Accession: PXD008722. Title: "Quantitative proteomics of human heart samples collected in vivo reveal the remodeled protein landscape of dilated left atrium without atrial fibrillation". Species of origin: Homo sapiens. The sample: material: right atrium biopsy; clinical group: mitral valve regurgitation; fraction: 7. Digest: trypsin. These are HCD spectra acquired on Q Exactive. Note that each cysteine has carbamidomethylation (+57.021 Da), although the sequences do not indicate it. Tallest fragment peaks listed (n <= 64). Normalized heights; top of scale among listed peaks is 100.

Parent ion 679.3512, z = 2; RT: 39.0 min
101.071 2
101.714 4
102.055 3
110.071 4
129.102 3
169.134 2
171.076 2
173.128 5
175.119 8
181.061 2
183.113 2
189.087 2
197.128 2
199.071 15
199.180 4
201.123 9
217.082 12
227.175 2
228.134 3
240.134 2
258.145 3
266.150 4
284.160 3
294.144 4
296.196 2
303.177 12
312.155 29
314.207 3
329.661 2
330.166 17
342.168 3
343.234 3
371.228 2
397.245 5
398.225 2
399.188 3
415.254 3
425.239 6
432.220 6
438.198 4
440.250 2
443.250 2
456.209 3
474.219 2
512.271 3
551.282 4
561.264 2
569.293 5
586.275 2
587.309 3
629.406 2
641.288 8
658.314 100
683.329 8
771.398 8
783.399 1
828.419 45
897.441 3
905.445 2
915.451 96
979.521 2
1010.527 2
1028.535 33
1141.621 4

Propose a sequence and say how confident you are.
ESLLSGIPEEQR
Chance of being right: 99%
Not ruled out: nothing close

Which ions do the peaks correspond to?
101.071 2 imm Q
101.714 4 ?
102.055 3 a_1
110.071 4 ?
129.102 3 ?
169.134 2 ?
171.076 2 ?
173.128 5 SL-CO internal
175.119 8 y_1
181.061 2 ?
183.113 2 SL-H2O internal
189.087 2 a_2
197.128 2 ?
199.071 15 b_2-H2O
199.180 4 LL-CO internal
201.123 9 SL internal
217.082 12 b_2
227.175 2 LL internal
228.134 3 ?
240.134 2 LSG-H2O internal
258.145 3 LSG internal
266.150 4 ?
284.160 3 ?
294.144 4 ?
296.196 2 SLL-H2O internal
303.177 12 y_2
312.155 29 b_3-H2O
314.207 3 SLL internal
329.661 2 ?
330.166 17 b_3
342.168 3 ?
343.234 3 ?
371.228 2 LLSG internal
397.245 5 ?
398.225 2 ?
399.188 3 ?
415.254 3 a_4
425.239 6 b_4-H2O
432.220 6 y_3
438.198 4 ?
440.250 2 ?
443.250 2 b_4
456.209 3 ?
474.219 2 ?
512.271 3 b_5-H2O
551.282 4 ?
561.264 2 y_4
569.293 5 b_6-H2O
586.275 2 ?
587.309 3 b_6
629.406 2 ?
641.288 8 y_5-NH3
658.314 100 y_5
683.329 8 ?
771.398 8 y_6
783.399 1 ?
828.419 45 y_7
897.441 3 y_8-H2O
905.445 2 ?
915.451 96 y_8
979.521 2 ?
1010.527 2 y_9-H2O
1028.535 33 y_9
1141.621 4 y_10